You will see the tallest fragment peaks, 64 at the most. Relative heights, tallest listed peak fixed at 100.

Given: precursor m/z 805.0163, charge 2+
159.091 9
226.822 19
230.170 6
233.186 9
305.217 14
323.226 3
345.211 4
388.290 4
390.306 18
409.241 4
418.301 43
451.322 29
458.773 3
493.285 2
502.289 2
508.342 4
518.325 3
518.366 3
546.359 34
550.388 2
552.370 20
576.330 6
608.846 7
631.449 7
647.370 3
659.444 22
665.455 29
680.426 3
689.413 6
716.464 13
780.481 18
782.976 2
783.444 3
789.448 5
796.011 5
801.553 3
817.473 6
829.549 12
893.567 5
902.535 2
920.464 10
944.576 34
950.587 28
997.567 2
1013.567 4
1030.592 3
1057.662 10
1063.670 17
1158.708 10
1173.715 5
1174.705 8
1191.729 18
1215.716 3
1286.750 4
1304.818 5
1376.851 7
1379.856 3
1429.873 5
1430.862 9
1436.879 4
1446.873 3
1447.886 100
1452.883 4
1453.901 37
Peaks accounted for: 451.322 -> y_1, 552.370 -> y_2, 665.455 -> y_3, 780.481 -> y_4, 893.567 -> y_5, 950.587 -> y_6, 1063.670 -> y_7, 1191.729 -> y_8, 418.301 -> b_1, 546.359 -> b_2, 659.444 -> b_3, 716.464 -> b_4, 829.549 -> b_5, 944.576 -> b_6, 1057.662 -> b_7, 1158.708 -> b_8, 1173.715 -> y_8-H2O, 1174.705 -> y_8-NH3, 390.306 -> a_1, 518.366 -> a_2, 631.449 -> a_3, 801.553 -> a_5, 796.011 -> precursor-H2O²⁺, 305.217 -> whole tag
Top candidate: [TMTpro]-IQLGLDLTK[TMTpro] [weak, 60%]; alternatively [TMTpro]-IQLGIDLTK[TMTpro] [very weak, 30%]
These differ only by I and L, which have the same mass.
Precursor neutral mass: 1608.018 Da
Further peaks fit a co-eluting peptide: [TMTpro]-EAAIQVSNVAIFNAATGK[TMTpro], 3+, precursor 804.80. Ions: 508.342 -> y_2, 576.330 -> b_3, 680.426 -> y_4, 689.413 -> b_4, 817.473 -> b_5

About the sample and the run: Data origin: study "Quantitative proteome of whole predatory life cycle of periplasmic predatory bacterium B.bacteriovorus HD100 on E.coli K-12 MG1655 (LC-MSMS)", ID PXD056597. The sample material stems from Bdellovibrio bacteriovorus HD100. Conditions of this sample: strain: HD100 and K-12 MG1655; material: cell pellet; genotype: wild type; medium: Ca/HEPES buffer. The sample was digested using trypsin. Acquisition was done on Orbitrap Fusion Lumos.